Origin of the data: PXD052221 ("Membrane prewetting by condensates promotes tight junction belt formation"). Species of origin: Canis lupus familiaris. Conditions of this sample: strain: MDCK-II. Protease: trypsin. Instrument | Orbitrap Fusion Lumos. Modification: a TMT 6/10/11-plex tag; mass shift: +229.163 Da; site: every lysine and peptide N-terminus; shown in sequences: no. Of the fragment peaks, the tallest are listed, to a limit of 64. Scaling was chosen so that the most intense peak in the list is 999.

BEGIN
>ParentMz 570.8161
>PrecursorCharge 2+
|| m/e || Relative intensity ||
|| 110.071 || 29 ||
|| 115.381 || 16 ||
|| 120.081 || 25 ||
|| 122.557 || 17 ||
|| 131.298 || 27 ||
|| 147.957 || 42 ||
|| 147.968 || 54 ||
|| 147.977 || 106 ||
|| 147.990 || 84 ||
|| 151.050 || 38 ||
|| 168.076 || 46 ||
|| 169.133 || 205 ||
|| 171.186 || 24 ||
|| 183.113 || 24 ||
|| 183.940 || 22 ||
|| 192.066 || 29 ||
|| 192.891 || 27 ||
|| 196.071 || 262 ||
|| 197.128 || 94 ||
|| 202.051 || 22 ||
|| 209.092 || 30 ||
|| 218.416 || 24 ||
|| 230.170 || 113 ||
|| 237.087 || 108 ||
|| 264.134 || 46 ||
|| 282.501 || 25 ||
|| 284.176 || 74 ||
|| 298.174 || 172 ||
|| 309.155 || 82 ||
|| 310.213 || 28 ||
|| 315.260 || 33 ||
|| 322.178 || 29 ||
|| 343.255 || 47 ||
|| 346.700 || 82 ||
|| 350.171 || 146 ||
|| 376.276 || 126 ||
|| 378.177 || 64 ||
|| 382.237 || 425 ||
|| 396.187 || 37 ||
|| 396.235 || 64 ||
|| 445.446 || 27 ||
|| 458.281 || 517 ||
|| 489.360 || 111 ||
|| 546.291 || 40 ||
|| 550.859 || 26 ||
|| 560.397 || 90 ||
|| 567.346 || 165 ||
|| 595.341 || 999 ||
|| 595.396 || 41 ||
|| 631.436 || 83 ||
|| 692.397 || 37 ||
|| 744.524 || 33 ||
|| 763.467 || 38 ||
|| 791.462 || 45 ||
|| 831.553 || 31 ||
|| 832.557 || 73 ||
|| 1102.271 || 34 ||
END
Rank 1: LDHPVLW[+31.9898], probability 0.90
Chemical formula: C51[13C]4H82N11[15N]O14
Matched intensity: 52%
Cleavages seen: 6 of 6
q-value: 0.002
Precursor neutral mass: 1139.618 Da
Peak labels: immonium H (110.07), int PV-CO (169.13), int PV (197.13), intact tag (230.17), y1 (237.09), int PVL (310.21), a1 (315.26), b1 (343.26), b4++ (346.70), y2 (350.17), b5++ (396.24), b2 (458.28), y4 (546.29), a3 (567.35), b3 (595.34), b4 (692.40), a5 (763.47), b5 (791.46)